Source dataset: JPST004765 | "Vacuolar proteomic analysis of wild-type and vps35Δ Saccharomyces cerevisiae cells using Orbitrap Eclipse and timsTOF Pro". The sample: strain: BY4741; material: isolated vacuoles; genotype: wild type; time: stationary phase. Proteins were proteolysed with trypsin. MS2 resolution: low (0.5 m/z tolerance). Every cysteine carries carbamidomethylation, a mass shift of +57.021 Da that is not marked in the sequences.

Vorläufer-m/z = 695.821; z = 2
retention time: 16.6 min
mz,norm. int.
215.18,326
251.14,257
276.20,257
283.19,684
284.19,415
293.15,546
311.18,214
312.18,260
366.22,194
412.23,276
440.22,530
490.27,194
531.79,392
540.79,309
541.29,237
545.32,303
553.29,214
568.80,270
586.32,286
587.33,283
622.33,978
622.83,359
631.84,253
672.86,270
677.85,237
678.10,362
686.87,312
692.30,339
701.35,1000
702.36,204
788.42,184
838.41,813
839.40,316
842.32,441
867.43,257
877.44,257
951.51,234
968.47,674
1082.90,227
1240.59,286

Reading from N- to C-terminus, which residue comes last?
The residue is lysine (K).

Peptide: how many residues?
The peptide has 10 residues.

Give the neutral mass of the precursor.
Taking the proton mass 1.00728 off the m/z and then multiplying by 2 gives 1389.627 Da.

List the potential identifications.
FYELHDYFEK - 99%

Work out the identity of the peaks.
701.35 y5, 622.33 y9(2+), 838.41 y6, 283.19 a2, 968.47 b7, 293.15 b2-H2O, 440.22 b3, 839.40 y6+i, 686.87 precursor-H2O(2+), 540.79 y8(2+), 586.32 y4, 412.23 a3, 276.20 y2, 951.51 y7, 311.18 b2, 553.29 b4, 702.36 y5+i

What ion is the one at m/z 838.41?
m/z 838.41 represents y6, namely the last 6 residues (HDYFEK), charge 1+.

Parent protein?
Carboxypeptidase S (CPS1, P27614), residues 121 to 130.